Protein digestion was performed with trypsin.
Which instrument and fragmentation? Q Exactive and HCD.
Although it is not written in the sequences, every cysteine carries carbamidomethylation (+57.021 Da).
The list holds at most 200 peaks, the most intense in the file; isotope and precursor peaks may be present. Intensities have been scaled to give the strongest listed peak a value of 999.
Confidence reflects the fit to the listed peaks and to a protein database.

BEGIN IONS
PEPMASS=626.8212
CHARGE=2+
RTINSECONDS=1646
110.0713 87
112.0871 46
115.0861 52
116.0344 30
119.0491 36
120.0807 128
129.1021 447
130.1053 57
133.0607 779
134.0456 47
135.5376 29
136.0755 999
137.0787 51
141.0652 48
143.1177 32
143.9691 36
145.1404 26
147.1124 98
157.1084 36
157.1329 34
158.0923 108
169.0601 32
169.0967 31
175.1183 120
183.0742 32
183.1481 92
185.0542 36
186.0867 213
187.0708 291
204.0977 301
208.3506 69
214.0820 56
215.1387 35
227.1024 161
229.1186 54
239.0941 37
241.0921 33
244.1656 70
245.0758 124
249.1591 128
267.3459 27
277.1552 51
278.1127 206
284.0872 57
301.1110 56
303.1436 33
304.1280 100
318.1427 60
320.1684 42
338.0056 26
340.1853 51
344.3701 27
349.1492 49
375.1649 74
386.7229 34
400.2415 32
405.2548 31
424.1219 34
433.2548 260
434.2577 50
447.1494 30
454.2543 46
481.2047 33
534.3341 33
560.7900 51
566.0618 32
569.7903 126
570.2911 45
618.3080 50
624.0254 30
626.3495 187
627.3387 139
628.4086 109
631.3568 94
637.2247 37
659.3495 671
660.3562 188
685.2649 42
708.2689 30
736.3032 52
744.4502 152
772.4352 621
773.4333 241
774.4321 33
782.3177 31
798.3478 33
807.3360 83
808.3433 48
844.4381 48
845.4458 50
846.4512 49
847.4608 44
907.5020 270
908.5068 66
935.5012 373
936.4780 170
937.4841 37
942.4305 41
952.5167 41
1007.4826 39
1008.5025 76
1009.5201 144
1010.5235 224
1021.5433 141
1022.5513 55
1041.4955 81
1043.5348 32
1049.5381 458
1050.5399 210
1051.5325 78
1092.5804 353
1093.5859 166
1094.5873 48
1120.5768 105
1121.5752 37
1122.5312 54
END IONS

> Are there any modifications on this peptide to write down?
No reportable modification.

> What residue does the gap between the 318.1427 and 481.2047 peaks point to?
Observed difference: 163.0620. Matching residue: tyrosine (Y). Residue mass: 163.0633.

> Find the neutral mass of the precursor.
Evaluating 2 × (m/z − 1.00728) gives 1251.628 Da.

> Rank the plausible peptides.
IYRPEIYNAN
Confidence in the match: 0.99

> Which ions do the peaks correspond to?
112.09 (immonium R-NH3); 116.03 (y1-NH3); 133.06 (y1); 136.08 (immonium Y); 137.08 (immonium Y M+1); 186.09 (y2-H2O); 187.07 (y2-NH3); 204.10 (y2); 227.10 (int PE); 249.16 (a2); 277.16 (b2); 278.11 (int YN); 301.11 (y3-NH3); 318.14 (y3); 340.19 (int PEI); 349.15 (int YNA); 386.72 (b6^2); 405.25 (a3); 433.25 (b3); 434.26 (b3 M+1); 481.20 (y4); 560.79 (b9^2); 618.31 (p-NH3^2); 631.36 (a5); 659.35 (b5); 660.36 (b5 M+1); 772.44 (b6); 773.43 (b6 M+1); 774.43 (b6 M+2); 907.50 (a7); 908.51 (a7 M+1); 935.50 (b7); 1021.54 (a8); 1022.55 (a8 M+1); 1049.54 (b8); 1050.54 (b8 M+1); 1092.58 (a9); 1093.59 (a9 M+1); 1094.59 (a9 M+2); 1120.58 (b9); 1121.58 (b9 M+1); 1122.53 (y9-NH3)